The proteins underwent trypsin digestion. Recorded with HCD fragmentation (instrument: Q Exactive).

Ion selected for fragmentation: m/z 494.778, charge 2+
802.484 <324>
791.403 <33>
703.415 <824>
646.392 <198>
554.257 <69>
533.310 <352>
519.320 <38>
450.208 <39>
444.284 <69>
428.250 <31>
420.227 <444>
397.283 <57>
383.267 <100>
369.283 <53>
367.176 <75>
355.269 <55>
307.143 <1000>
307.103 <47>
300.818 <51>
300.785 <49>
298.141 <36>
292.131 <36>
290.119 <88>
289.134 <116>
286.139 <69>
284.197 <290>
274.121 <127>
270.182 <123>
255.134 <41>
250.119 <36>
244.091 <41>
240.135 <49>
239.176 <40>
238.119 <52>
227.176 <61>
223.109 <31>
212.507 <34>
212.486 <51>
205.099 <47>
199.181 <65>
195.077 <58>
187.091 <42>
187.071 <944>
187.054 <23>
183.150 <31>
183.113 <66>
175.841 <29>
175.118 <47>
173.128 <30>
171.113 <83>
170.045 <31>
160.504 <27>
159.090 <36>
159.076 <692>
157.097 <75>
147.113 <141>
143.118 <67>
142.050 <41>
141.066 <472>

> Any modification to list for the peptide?
Reportable modification: yes; carbamidomethylation on C8.

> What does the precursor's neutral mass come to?
Taking the proton mass 1.00728 off the m/z and then multiplying by 2 gives 987.541 Da.

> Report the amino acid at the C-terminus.
Lysine (K)

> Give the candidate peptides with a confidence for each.
#1 GEVGLLIC[Carbamidomethyl]K, probability 99%

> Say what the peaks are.
y1 147.113; y2 307.143; y3 420.227; y4 533.310; y5 646.392; y6 703.415; y7 802.484; b2 187.071; b3 286.139; y2-H2O 289.134; y2-NH3 290.119; a2 159.076; internal-GL-CO 143.118; internal-VG 157.097; internal-GL 171.113; internal-LL-CO 199.181; internal-LL 227.176; internal-VGL 270.182; internal-IC[Carbamidomethyl] 274.121; internal-GLL 284.197; internal-VGLL 383.267; internal-GLLI 397.283

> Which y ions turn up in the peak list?
y1, y2, y3, y4, y5, y6 and y7.

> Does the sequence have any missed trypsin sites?
Zero.

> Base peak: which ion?
At m/z 307.143 the ion is y2, which denotes the last 2 residues (CK), charge 1+.

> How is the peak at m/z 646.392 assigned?
m/z 646.392 is due to y5, that is, the last 5 residues (LLICK), charge 1+.